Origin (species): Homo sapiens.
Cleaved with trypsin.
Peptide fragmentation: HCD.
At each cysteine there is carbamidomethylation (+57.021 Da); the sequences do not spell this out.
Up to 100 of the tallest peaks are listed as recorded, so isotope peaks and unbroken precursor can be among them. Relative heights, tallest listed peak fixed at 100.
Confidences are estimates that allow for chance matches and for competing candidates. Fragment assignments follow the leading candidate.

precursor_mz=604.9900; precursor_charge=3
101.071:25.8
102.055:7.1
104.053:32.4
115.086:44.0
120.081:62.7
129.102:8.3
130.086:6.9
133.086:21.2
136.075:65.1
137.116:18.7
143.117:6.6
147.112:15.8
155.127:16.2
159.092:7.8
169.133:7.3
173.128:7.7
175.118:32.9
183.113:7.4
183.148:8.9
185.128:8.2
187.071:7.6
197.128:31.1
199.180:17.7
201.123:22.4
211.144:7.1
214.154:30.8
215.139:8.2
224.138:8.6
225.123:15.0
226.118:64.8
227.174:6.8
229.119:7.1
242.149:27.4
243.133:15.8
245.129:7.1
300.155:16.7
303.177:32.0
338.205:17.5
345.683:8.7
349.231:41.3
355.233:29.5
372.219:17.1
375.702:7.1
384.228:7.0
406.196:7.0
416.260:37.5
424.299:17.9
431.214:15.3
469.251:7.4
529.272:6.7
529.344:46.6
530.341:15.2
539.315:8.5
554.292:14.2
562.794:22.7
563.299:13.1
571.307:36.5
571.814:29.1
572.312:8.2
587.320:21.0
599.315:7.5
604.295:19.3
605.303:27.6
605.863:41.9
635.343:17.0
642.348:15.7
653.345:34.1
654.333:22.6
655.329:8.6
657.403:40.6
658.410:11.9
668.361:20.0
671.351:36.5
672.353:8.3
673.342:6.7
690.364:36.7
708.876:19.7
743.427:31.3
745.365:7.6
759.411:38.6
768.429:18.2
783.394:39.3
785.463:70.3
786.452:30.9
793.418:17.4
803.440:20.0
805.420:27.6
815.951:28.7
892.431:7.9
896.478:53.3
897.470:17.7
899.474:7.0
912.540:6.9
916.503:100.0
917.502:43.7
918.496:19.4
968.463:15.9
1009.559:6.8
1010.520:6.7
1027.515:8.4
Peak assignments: a1+ (101.071) | imm M (104.053) | y1+ (175.118) | internal LI-CO (199.180) | a2+ (214.154) | b2-H2O+ (224.138) | b2-NH3+ (225.123) | internal PQ (226.118) | internal LI (227.174) | b2+ (242.149) | y2+ (303.177) | b3-NH3+ (338.205) | b3+ (355.233) | y3+ (416.260) | b4-NH3+ (469.251) | y4+ (529.344) | y9-NH3++ (562.794) | y9-NH3++ isotope (563.299) | y9++ (571.307) | y9++ isotope (571.814) | y9++ 2nd isotope (572.312) | b6-H2O+ (653.345) | b6-NH3+ (654.333) | y5+ (657.403) | y5+ isotope (658.410) | b6+ (671.351) | b6+ isotope (672.353) | y6-NH3+ (768.429) | y6+ (785.463) | y7-NH3+ (899.474) | y7+ (916.503) | y7+ isotope (917.502)
Call: QLIMANPQMQQLIQR selected as M+1 (90%)
Mods: none | Calculated monoisotopic mass: 1810.9546 Da | Matched intensity: 43% | Backbone bonds with an ion: 10 of 14 | Measured neutral mass: 1811.948 Da (M+1 peak) | Stretches of unproven order: Q1-L2, M4-N6, P7-Q8